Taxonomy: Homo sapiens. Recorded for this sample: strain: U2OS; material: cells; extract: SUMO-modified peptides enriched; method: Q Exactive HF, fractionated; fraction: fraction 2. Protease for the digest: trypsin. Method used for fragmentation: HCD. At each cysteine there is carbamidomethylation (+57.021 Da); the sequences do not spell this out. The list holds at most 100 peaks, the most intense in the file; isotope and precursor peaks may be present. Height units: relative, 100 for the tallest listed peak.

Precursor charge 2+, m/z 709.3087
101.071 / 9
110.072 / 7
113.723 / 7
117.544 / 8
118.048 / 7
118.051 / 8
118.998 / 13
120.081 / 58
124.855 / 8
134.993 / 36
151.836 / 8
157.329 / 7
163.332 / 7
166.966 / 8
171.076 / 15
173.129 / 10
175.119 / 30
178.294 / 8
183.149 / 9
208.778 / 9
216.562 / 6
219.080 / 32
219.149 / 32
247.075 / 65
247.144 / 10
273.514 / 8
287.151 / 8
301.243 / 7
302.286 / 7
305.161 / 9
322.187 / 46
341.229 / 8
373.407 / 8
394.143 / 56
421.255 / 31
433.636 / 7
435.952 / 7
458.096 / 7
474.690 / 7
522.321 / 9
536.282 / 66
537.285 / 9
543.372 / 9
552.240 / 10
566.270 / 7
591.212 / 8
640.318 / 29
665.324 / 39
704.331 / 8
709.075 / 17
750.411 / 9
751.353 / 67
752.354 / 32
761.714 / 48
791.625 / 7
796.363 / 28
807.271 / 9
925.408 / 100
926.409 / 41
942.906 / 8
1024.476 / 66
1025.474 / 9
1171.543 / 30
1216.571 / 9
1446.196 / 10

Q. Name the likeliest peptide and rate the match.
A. {"DMFVEMLDDFR": 0.99}

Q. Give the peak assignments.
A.
925.408	y7+
1024.476	y8+
247.075	b2+
120.081	F immonium
394.143	b3+
322.187	y2+
926.409	y7+ isotope
665.324	y5+
219.080	a2+
219.149	internal FV-CO
175.119	y1+
1171.543	y9+
796.363	y6+
247.144	internal FV
552.240	y4+
1025.474	y8+ isotope
305.161	y2-NH3+